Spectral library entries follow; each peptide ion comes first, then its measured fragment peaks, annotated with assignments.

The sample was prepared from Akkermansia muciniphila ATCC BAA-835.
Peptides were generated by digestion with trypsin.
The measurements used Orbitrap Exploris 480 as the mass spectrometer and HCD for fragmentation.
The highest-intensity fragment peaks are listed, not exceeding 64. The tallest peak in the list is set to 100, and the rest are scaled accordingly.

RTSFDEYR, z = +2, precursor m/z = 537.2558
102.055 5 imm E
110.071 14
112.087 11 imm R-NH3
115.087 8
116.071 4
120.081 4 imm F
129.102 36
130.086 4
136.076 24 imm Y
140.081 5
147.113 10
157.109 10 y1-H2O
158.093 17 y1-NH3
171.113 4
173.129 4
175.119 48 y1
199.181 3
201.123 4
206.093 4
207.113 3
213.134 4
241.129 3 b2-NH3
321.156 11 y2-NH3
338.182 100 y2
391.093 3
437.736 6
449.215 4 y3-H2O
464.258 3 a4
467.225 54 y3
481.251 14
492.260 9 b4
506.732 3
507.730 5
509.278 4
509.361 8
515.239 13
519.741 4
527.800 5
528.241 25
528.740 84 p-NH3(2+)
535.298 8
582.251 4 y4
589.272 3 b5-H2O
590.255 18 b5-NH3
607.284 87 b5
645.276 7
708.331 21 a6
718.325 3
719.297 14 b6-NH3
729.307 5
730.380 3
736.326 95 b6
816.347 18 y6
829.458 3
863.508 3
871.398 11 a7
874.469 10
882.373 4
899.387 20 b7
917.401 38 y7
927.393 4
944.510 4
961.491 11
1014.453 18
Probability: 99%

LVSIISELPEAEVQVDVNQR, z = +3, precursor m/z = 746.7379
101.071 15 imm Q
102.055 18 imm E
110.071 39
120.081 31
129.102 53
136.076 21
157.134 43
173.128 17 int. SI-CO
175.119 22 y1
183.149 12
185.130 12
185.165 42 a2
201.123 23 int. SI
209.104 15
213.160 29 b2
227.103 26 int. PE
228.134 15 int. VQ
282.181 19 b3-H2O
298.140 15 int. PEA
300.193 16 b3
330.167 15 int. ISE
395.268 19 b4-H2O
413.278 15 b4
417.220 28 y3
420.720 15 y7-H2O(2+)
427.182 31 int. PEAE
512.271 14
516.289 37 y4
536.285 20
563.333 16
625.355 13
631.316 92 y5
643.364 11
649.368 30
654.309 12 int. PEAEVQ
673.373 19
692.347 28 y12(2+)
724.427 21 b7-H2O
730.384 94 y6
738.448 12
742.441 16 b7
780.084 40
803.434 13
810.953 20
835.469 17
835.786 24
837.517 15 b8-H2O
841.423 22 y7-NH3
855.528 19 b8
858.444 100 y7
863.483 14
863.735 23
863.982 26
875.481 26
900.491 16
910.997 29
957.515 36 y8
992.525 23
1043.056 30
1043.545 21
1086.552 22 y9
1157.605 16
1169.623 48
1383.688 33 y12
Probability: 99%